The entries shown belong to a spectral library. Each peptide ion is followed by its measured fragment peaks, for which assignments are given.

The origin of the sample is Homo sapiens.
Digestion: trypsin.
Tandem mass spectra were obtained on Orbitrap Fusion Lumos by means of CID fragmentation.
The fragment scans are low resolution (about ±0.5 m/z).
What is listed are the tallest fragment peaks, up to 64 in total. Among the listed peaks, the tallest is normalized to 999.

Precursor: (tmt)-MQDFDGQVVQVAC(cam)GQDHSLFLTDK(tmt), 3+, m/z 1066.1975
376.4:343 = y1
491.4:115 = y2
539.5:114
575.9:274 = b8 2+
592.4:251 = y3
595.4:111 = y8 2+
604.5:315 = b3
705.5:357 = y4
739.2:115
751.9:109
825.6:146 = y12 2+
852.5:385 = y5
861.0:203 = y13 2+
866.6:485 = b5
867.4:122 = b5 iso1
910.5:219 = y14 2+
933.0:125
941.0:230
945.1:118
965.7:522 = y6
1023.1:109
1024.1:332 = y16 2+
1026.4:161
1028.7:127
1029.8:122
1033.6:276 = b7-H2O
1034.8:170
1035.8:139
1040.5:133
1045.0:221
1048.3:253
1051.5:604 = b7
1052.6:516 = y7
1054.2:302
1116.7:220 = b18 2+
1150.5:481 = b8
1157.3:133 = y19-H2O 2+
1158.9:123
1159.6:111
1166.3:612 = y19 2+
1173.1:306 = b19 2+
1189.8:233 = y8
1246.7:449 = b20 2+
1248.2:108
1249.6:413 = b9
1250.6:146 = b9 iso1
1297.2:618 = y21 2+
1303.3:257 = b21 2+
1304.7:216 = y9
1311.2:124
1377.7:266 = b10
1378.7:120 = b10 iso1
1402.5:130
1411.2:999 = b23 2+
1476.8:238 = b11
1477.7:102 = b11 iso1
1484.6:115
1520.2:285
1521.1:153
1522.1:141
1547.9:145 = b12
1649.7:177
1720.9:112 = y13
1721.9:134 = y13 iso1
Assignment confidence: 0.99

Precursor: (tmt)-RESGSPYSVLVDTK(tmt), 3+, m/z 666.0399
376.3:113 = y1
477.4:237 = y2
503.7:45 = b7 2+
547.4:140 = b8 2+
573.3:55
574.3:56
583.0:55
588.0:134 = b9-H2O 2+
591.6:35
592.4:383 = y3
593.4:81 = y3 iso1
596.9:542 = b9 2+
603.8:51
610.6:57
611.6:55
616.3:46
617.0:49
626.1:57 = y9 2+
628.1:43
630.3:99
631.4:37
633.1:63
634.1:39
638.5:57
639.3:55
641.3:78 = b4-H2O
643.1:39
644.1:123
645.3:389
646.3:46
648.1:181
649.3:84
650.3:161
651.5:98
652.6:59
653.5:999 = b10 2+
654.4:115
655.4:108
657.1:399
658.3:47
659.6:146
660.3:173
691.5:328 = y4
692.5:91 = y4 iso1
702.9:362 = b11 2+
703.7:79
711.9:50
729.6:40
750.7:37
758.3:41
759.8:63
760.5:428 = b12 2+
769.9:40
773.5:50
792.5:44
804.6:144 = y5
805.4:85 = y5 iso1
811.0:99 = b13 2+
812.4:49
829.8:43
874.7:135
919.7:72
920.7:99
1192.7:43 = b9
Assignment confidence: 0.99

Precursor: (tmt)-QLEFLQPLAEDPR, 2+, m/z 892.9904
272.2:174 = y2
471.3:29 = b2
565.6:69
600.4:46 = b3
604.3:31
628.1:38
741.4:38
786.3:37
797.5:61 = y7
798.4:35 = y7 iso1
799.6:47
813.4:34
819.9:40
826.4:41
828.3:30
831.8:32
847.8:32
849.8:34
852.6:75
856.5:72
857.9:50
859.6:56
860.8:112 = b5
861.7:86
863.0:96
866.2:78
867.9:45
870.9:46
872.1:82
873.1:89
874.7:79
875.5:33
877.5:57
878.6:58
880.4:50
881.0:44
882.3:36
884.0:105 = prec-H2O 2+
884.6:60
952.3:35
981.4:137
988.6:156 = b6
989.9:29
993.9:34
1001.7:60
1005.2:31
1007.3:39
1008.1:41
1015.6:31
1027.5:64
1051.6:35
1088.8:29
1093.3:31
1159.3:51
1185.7:46 = y10
1192.1:33
1211.4:54
1216.8:30
1296.0:52
1398.9:41 = b10
1427.8:30 = y12
1513.8:999 = b11
1514.9:116 = b11 iso1
1630.8:30
Assignment confidence: 0.99

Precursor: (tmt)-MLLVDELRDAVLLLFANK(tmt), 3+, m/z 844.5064
376.4:227 = y1
490.4:195 = y2
561.4:297 = y3
635.5:162
658.0:206 = b9 2+ or y10-H2O 2+
686.4:208 = b4
708.5:580 = y4
709.5:291 = y4 iso1
742.9:223 = b11 2+
743.6:206
757.8:216
773.5:189 = a5
779.7:223
789.9:170
791.7:203
795.7:197
799.7:591 = b12 2+
800.5:300
801.5:949 = b5 or y12 2+
802.2:861
806.0:188
815.5:167
821.7:255 = y5
822.8:163 = y5 iso1
823.8:292
824.8:275
826.6:509
827.7:305
828.8:252
829.7:254
830.4:183
831.3:269
832.4:565
833.2:329
834.1:480
835.8:393
856.3:894 = b13 2+
857.2:251
866.0:390 = y13 2+
866.7:506
883.6:182
892.0:219
895.5:165
912.9:999 = b14 2+
914.0:208
919.3:177
930.5:390 = b6
931.6:228 = b6 iso1
935.7:176
966.6:248
973.0:255 = y15 2+
986.3:552 = b15 2+
987.1:211
1001.0:189
1002.6:201
1013.0:235
1021.7:313 = b16 2+
1068.0:182
1073.6:197
1078.8:497 = b17 2+
1088.2:313
1151.9:168
1187.9:683
1189.1:577
Assignment confidence: 0.99